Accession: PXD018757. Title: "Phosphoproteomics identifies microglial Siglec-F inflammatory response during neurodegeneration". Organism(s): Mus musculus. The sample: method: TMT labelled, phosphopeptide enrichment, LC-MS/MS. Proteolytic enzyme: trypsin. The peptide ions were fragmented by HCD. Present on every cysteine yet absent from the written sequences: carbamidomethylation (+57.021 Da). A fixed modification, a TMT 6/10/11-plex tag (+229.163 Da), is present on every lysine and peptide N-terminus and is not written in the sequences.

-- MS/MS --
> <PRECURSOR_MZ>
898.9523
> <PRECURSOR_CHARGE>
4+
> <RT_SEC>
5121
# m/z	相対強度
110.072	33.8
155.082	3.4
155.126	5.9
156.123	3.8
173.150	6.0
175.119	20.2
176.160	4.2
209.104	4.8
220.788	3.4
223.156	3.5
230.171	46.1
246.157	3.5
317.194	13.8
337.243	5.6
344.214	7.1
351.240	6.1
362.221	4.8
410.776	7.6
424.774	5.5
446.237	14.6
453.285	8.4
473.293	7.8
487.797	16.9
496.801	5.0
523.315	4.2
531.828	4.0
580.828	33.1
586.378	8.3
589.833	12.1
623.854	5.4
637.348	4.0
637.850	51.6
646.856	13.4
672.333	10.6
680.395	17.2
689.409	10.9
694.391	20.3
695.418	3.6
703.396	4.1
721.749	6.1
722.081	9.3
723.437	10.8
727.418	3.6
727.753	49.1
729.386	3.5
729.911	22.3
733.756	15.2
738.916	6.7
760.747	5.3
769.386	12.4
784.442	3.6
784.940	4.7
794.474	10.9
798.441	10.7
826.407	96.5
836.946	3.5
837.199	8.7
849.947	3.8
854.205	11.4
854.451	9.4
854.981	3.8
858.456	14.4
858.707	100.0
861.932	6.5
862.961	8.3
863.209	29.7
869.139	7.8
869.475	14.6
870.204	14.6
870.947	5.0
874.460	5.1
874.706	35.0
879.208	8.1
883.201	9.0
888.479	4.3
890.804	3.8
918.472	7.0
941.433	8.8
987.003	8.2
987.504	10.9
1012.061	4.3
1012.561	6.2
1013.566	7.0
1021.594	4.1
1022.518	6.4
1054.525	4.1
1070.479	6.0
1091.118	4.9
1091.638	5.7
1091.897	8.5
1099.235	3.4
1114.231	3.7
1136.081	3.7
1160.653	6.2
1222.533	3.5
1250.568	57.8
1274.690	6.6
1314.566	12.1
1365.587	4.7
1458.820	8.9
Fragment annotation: y_1+ +R at 175.119; y_2+ +A at 246.157; y_3+ +A at 317.194; y_4+ +E at 446.237; y_6+ +PE at 672.333; y_7+ +P at 769.386; y_8+ +G at 826.407; y_9+ +D at 941.433; y_10+ +E at 1070.479; y_12+ +PM[+15.9949] at 1314.566; y_17++ at 1054.525; b_1+ +N at 344.214; b_2++ +K at 351.240; b_3++ +F at 424.774; b_4++ +G at 453.285; y_12-CH4SO+ at 1250.568; y_13-CH4SO+ at 1365.587; y_17-CH4SO++ at 1022.518; b_5-H3PO4++ at 487.797; b_6-H3PO4++ at 523.315; b_7-H3PO4+ at 1160.653; b_7-H3PO4++ at 580.828; b_8-H3PO4+ at 1274.690; b_8-H3PO4++ at 637.850; b_9-H3PO4++ at 694.391; b_10-H3PO4+ at 1458.820; b_10-H3PO4++ at 729.911; b_11-H3PO4++ at 798.441; b_12-H3PO4++ at 854.981; b_14-H3PO4++ at 1091.118; precursor-H3PO4++++ at 874.460; LKD internal at 586.378; HLKD internal at 723.437; immonium H at 110.072; tag ion at 230.171
Assignment: NKFGS[+79.9663]ADNIAHLKDPM[+15.9949]EDGPPEEAAR, very high
Mods: phosphorylation on S5 and oxidation on M16 | Chemical formula: C143[13C]12H246N38[15N]3O52PS | Theoretical neutral mass: 3591.7637 Da | Precursor mass error: +4.5 ppm | Explained intensity: 48% | Cleavages seen: 15 of 25 | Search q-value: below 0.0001 | Protein: Transmembrane and coiled-coil domains protein 2 (Tmcc2, Q80W04) | Organism: Mus musculus | Neutral mass: 3591.780 Da